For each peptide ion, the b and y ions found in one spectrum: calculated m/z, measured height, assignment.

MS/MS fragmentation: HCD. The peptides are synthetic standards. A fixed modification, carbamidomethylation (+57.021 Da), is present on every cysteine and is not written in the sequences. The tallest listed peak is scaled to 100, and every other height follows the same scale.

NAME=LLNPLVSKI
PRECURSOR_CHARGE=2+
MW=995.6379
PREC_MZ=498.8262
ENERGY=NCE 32
m/z abundance Ion
132.1019 6 y1
227.1754 77 b2
260.1969 13 y2
280.1943 3 y5²⁺
328.7207 30 y6²⁺
341.2183 24 b3
347.2289 33 y3
385.7422 11 y7²⁺
438.2711 6 b4
446.2973 30 y4
551.3552 2 b5
559.3813 13 y5
656.4341 100 y6
770.4771 80 y7

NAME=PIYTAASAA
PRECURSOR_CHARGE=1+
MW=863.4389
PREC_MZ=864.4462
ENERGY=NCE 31
m/z abundance Ion
161.0921 4 y2
211.1441 100 b2
248.1241 5 y3
319.1612 4 y4
374.2074 81 b3
475.2551 65 b4
491.2460 6 y6
546.2922 46 b5
617.3293 43 b6
704.3614 20 b7
775.3985 4 b8

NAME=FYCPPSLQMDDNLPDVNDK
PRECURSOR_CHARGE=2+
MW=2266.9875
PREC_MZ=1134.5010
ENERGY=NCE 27
m/z abundance Ion
311.1390 7 b2
376.1827 7 y3
471.1697 13 b3
475.2511 4 y4
687.3308 22 y6
850.8934 3 y15²⁺
865.3913 3 b7
899.4198 100 y16²⁺
914.4578 5 y8
979.4351 23 y17²⁺
993.4499 3 b8
1029.4847 4 y9
1144.5117 4 y10
1275.5521 4 y11
1403.6107 4 y12
1603.7268 3 y14
1700.7795 5 y15
1797.8324 15 y16

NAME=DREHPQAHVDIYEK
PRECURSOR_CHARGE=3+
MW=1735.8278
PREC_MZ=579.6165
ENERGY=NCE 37
m/z abundance Ion
147.1128 20 y1
269.6221 2 b4²⁺
272.1353 3 b2
276.1554 9 y2
318.1484 3 b5²⁺
382.1777 14 b6²⁺
401.1779 8 b3
417.6963 7 b7²⁺
439.2187 9 y3
452.2322 3 y7²⁺
486.2257 22 b8²⁺
487.7507 1 y8²⁺
535.7599 17 b9²⁺
538.2368 52 b4
552.3028 6 y4
593.2734 100 b10²⁺
600.3064 6 y10²⁺
635.2896 1 b5
649.8154 12 b11²⁺
667.3297 7 y5
731.3471 2 b12²⁺
763.3482 8 b6
766.3981 7 y6
834.3853 16 b7
903.4570 4 y7
971.4442 3 b8
974.4942 5 y8
1185.5396 2 b10

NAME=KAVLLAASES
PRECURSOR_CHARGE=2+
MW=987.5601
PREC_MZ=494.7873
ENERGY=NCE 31
m/z abundance Ion
106.0499 100 y1
200.1394 8 b2
235.0925 25 y2
298.7101 17 b6²⁺
299.2078 25 b3
322.1245 22 y3
334.2287 11 b7²⁺
377.7447 8 b8²⁺
393.1616 8 y4
412.2918 42 b4
464.1987 14 y5
525.3759 94 b5
577.2828 6 y6
596.4130 92 b6
667.4501 94 b7
690.3668 6 y7
754.4822 64 b8
883.5247 28 b9

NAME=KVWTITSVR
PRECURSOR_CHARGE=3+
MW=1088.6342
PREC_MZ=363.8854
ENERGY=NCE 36
m/z abundance Ion
175.1190 63 y1
228.1707 6 b2
274.1874 17 y2
361.2194 58 y3
414.2500 3 b3
462.2671 100 y4
515.2977 13 b4
575.3511 6 y5

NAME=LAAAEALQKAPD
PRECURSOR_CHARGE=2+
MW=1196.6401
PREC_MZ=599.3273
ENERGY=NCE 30
m/z abundance Ion
134.0448 1 y1
185.1284 25 b2
231.0975 100 y2
256.1656 18 b3
302.1347 6 y3
327.2027 5 b4
430.2296 12 y4
448.7636 3 b9²⁺
456.2453 9 b5
527.2824 10 b6
558.2882 6 y5
640.3665 6 b7
671.3723 7 y6
742.4094 8 y7
768.4250 5 b8
871.4520 7 y8
896.5200 4 b9
942.4891 5 y9
967.5571 37 b10
1013.5262 6 y10
1084.5634 2 y11

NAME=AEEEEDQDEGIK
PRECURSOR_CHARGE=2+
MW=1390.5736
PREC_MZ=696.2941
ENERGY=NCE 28
m/z abundance Ion
147.1128 30 y1
201.0870 100 b2
317.2183 27 y3
330.1296 31 b3
446.2609 31 y4
561.2878 40 y5
689.3464 28 y6
804.3734 86 y7
933.4160 98 y8
1062.4586 52 y9
1191.5012 86 y10

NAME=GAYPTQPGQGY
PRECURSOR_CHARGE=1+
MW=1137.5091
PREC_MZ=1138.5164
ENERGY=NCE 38
m/z abundance Ion
129.0659 7 b2
182.0812 26 y1
239.1026 12 y2
292.1292 17 b3
367.1612 16 y3
424.1827 7 y4
490.2296 6 b5
521.2354 100 y5
649.2940 1 y6
847.3945 1 y8